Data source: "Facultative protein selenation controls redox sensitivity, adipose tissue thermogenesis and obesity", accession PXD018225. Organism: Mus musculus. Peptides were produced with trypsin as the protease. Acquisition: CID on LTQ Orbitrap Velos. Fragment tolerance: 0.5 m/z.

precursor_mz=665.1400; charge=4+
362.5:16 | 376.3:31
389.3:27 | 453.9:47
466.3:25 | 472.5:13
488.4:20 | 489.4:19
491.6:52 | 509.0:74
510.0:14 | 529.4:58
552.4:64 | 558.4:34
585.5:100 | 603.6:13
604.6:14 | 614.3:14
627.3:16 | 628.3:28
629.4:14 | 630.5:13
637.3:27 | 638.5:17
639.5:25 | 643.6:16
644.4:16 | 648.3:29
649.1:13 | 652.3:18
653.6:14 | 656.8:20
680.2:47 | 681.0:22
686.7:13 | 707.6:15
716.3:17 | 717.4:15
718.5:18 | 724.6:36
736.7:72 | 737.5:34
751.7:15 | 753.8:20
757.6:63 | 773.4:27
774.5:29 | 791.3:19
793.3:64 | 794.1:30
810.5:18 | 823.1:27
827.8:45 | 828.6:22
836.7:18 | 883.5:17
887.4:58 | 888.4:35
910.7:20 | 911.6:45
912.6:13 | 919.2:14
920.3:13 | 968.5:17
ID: (tmt)-VAGMAK(tmt)PNMIISVNGDLVTIR
Est. probability: 99%
Molecular formula: C111[13C]8H207N29[15N]2O32S2 | Monoisotopic mass: 2656.5174 Da | Precursor mass error: +5.1 ppm | Intensity explained: 24% | From protein: Fatty acid-binding protein, adipocyte (Fabp4, P04117) | Position in protein: 33-53 | Protein's organism: Mus musculus | Measured neutral mass: 2656.531 Da | Stretches of unproven order: V1-K6, P7-I10, D16-L17, T19-R21
Assignments:
362.5:16 <?> | 376.3:31 <?>
389.3:27 <y3> | 453.9:47 <?>
466.3:25 <?> | 472.5:13 <?>
488.4:20 <y4> | 489.4:19 <?>
491.6:52 <?> | 509.0:74 <b6++>
510.0:14 <?> | 529.4:58 <?>
552.4:64 <?> | 558.4:34 <?>
585.5:100 <?> | 603.6:13 <?>
604.6:14 <?> | 614.3:14 <?>
627.3:16 <?> | 628.3:28 <?>
629.4:14 <?> | 630.5:13 <?>
637.3:27 <?> | 638.5:17 <?>
639.5:25 <?> | 643.6:16 <?>
644.4:16 <?> | 648.3:29 <?>
649.1:13 <?> | 652.3:18 <?>
653.6:14 <?> | 656.8:20 <?>
680.2:47 <?> | 681.0:22 <?>
686.7:13 <?> | 707.6:15 <?>
716.3:17 <y6> | 717.4:15 <?>
718.5:18 <?> | 724.6:36 <?>
736.7:72 <b10++> | 737.5:34 <?>
751.7:15 <?> | 753.8:20 <?>
757.6:63 <?> | 773.4:27 <y7>
774.5:29 <?> | 791.3:19 <?>
793.3:64 <b11++> | 794.1:30 <?>
810.5:18 <?> | 823.1:27 <?>
827.8:45 <?> | 828.6:22 <?>
836.7:18 <b12++> | 883.5:17 <?>
887.4:58 <y8> | 888.4:35 <y8 isotope>
910.7:20 <?> | 911.6:45 <?>
912.6:13 <?> | 919.2:14 <?>
920.3:13 <?> | 968.5:17 <y9-H2O>